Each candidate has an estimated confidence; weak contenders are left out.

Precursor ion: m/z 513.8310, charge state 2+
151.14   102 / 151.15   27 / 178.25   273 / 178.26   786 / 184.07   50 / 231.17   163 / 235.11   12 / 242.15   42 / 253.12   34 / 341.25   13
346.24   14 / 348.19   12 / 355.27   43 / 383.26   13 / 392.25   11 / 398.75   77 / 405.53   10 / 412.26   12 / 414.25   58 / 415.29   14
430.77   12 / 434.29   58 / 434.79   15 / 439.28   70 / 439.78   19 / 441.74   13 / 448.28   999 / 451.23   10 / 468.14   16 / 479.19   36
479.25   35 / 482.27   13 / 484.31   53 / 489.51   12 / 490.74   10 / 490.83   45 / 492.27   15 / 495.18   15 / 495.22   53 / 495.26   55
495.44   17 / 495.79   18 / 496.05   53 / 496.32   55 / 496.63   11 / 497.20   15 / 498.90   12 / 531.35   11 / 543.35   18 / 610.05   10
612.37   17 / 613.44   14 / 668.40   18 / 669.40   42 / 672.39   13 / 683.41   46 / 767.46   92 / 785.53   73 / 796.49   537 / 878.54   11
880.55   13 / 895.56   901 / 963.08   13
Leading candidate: KLLEQALVI (prob. 99%)
Theoretical neutral mass: 1025.6485 Da
Precursor mass error: -1.0 ppm
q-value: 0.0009
Neutral mass: 1025.647 Da
Stretches of unproven order: K1-L3
Matched peaks: 231.17 -> y2, 355.27 -> b3, 398.75 -> b7++, 412.26 -> internal QALV, 415.29 -> y4, 448.28 -> b8++, 484.31 -> b4, 543.35 -> y5, 612.37 -> b5, 672.39 -> y6, 683.41 -> b6, 767.46 -> y7-H2O, 796.49 -> b7, 880.55 -> y8-H2O, 895.56 -> b8

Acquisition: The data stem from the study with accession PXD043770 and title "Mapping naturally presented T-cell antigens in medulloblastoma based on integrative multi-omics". Sample: Homo sapiens. The sample: material: brain tumor tissue; clinical group: medulloblastoma; extract: HLA class I immunoprecipitation (W6/32). Digestion: none; peptides measured without protease treatment. The peptide ions were fragmented by CID; the mass spectrometer was Orbitrap Fusion Lumos.